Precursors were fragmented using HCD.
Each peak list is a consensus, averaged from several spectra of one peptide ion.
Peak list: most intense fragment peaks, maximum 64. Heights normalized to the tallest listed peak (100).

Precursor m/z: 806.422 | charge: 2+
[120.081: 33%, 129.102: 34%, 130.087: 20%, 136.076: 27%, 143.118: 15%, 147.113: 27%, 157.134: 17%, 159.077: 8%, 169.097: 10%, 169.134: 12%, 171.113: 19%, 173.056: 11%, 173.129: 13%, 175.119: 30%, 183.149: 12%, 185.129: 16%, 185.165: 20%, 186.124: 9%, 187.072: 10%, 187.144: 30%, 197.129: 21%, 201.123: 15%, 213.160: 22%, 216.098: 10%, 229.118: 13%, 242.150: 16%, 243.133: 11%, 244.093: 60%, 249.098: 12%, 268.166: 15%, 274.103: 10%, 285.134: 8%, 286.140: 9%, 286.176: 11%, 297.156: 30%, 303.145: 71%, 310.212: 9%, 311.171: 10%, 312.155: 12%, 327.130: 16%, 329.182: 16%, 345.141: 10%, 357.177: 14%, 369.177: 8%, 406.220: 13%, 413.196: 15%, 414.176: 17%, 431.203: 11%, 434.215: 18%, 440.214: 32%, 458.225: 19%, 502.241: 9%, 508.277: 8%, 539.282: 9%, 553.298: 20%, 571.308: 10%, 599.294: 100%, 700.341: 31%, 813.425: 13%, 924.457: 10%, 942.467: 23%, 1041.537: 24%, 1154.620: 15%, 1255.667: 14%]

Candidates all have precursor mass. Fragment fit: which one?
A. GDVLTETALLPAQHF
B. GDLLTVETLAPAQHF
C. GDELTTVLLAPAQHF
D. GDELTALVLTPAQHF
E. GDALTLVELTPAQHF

E, peptide GDALTLVELTPAQHF. Totals of matched b and y ions: 5 for A, 6 for B, 5 for C, 7 for D and 15 for E.

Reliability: 99%
Annotated peaks:
120.081  immonium F
157.134  internal AL-CO
159.077  internal DA-CO
169.097  internal PA
173.056  b_2
185.129  internal AL
185.165  internal LV-CO
187.072  internal DA
201.123  internal VE-CO
213.160  internal LV
216.098  a_3
229.118  internal VE
243.133  internal EL
244.093  b_3
268.166  internal ALT-H2O
285.134  y_2-H2O
286.176  internal ALT
297.156  internal PAQ
303.145  y_2
329.182  a_4
357.177  b_4
413.196  y_3-H2O
414.176  y_3-NH3
431.203  y_3
434.215  internal PAQH
440.214  b_5-H2O
458.225  b_5
502.241  y_4
553.298  b_6-H2O
571.308  b_6
599.294  y_5
700.341  y_6
813.425  y_7
924.457  y_8-H2O
942.467  y_8
1041.537  y_9
1154.620  y_10
1255.667  y_11